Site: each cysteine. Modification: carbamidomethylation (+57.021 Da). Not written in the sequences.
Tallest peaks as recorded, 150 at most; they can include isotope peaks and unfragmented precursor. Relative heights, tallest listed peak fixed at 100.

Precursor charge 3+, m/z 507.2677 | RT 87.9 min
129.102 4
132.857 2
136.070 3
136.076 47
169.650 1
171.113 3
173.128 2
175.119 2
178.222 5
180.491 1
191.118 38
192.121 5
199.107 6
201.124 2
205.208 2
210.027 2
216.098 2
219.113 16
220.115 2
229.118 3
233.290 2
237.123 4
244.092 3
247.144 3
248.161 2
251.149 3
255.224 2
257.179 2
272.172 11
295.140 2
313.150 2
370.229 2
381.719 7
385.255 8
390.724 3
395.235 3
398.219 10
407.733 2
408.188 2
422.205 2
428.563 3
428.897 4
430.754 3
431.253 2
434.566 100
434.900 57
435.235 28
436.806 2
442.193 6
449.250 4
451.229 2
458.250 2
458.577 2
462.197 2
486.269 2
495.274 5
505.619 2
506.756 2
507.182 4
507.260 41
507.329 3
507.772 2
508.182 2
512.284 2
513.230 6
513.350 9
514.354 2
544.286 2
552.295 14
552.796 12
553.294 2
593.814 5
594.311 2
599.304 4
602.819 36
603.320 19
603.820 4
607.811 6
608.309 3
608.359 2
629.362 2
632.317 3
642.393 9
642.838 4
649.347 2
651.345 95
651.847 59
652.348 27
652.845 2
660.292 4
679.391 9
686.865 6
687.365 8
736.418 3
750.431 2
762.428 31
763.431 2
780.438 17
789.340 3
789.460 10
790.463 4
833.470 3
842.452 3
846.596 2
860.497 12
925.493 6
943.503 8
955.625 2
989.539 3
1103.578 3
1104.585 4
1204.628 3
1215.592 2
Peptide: FAPTNEAFEKLPR, probability 0.99
PTMs: none
Elemental formula: C70H106N18O20
Calculated mass: 1518.7831 Da
Error: -1.2 ppm
Cleavages seen: 12 of 12
Source protein: Periostin (POSTN, Q15063)
Taxon: Homo sapiens
Neutral mass: 1518.781 Da
Termini: one end was not made by the enzyme
Peaks accounted for: 171.113 -> internal-PT-CO, 175.119 -> y1, 191.118 -> a2, 192.121 -> a2 isotope, 199.107 -> internal-PT, 216.098 -> internal-TN, 219.113 -> b2, 220.115 -> b2 isotope, 244.092 -> internal-NE, 257.179 -> y4++, 272.172 -> y2, 295.140 -> internal-PTN-H2O, 313.150 -> internal-PTN, 385.255 -> y3, 395.235 -> y6++, 430.754 -> y7++, 431.253 -> y7++ isotope, 434.566 -> y11+++, 434.900 -> y11+++ isotope, 435.235 -> y11+++ 2nd isotope, 442.193 -> internal-PTNE, 462.197 -> internal-NEAF, 486.269 -> y8-H2O++, 495.274 -> y8++, 513.230 -> internal-PTNEA, 513.350 -> y4, 514.354 -> y4 isotope, 552.295 -> y9++, 552.796 -> y9++ isotope, 553.294 -> y9++ 2nd isotope, 593.814 -> y10-H2O++, 594.311 -> y10-H2O++ isotope, 602.819 -> y10++, 603.320 -> y10++ isotope, 603.820 -> y10++ 2nd isotope, 642.393 -> y5, 642.838 -> y11-NH3++, 651.345 -> y11++, 651.847 -> y11++ isotope, 652.348 -> y11++ 2nd isotope, 652.845 -> y11++ 3rd isotope, 660.292 -> b6, 686.865 -> y12++, 687.365 -> y12++ isotope, 789.460 -> y6, 790.463 -> y6 isotope, 860.497 -> y7, 989.539 -> y8, 1103.578 -> y9, 1104.585 -> y9 isotope, 1204.628 -> y10

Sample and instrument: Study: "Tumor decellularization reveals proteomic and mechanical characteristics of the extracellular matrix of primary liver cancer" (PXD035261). The sample was prepared from Homo sapiens. Enzymatic digestion was performed using trypsin. Spectra were acquired by HCD fragmentation; the instrument was Orbitrap Fusion Lumos.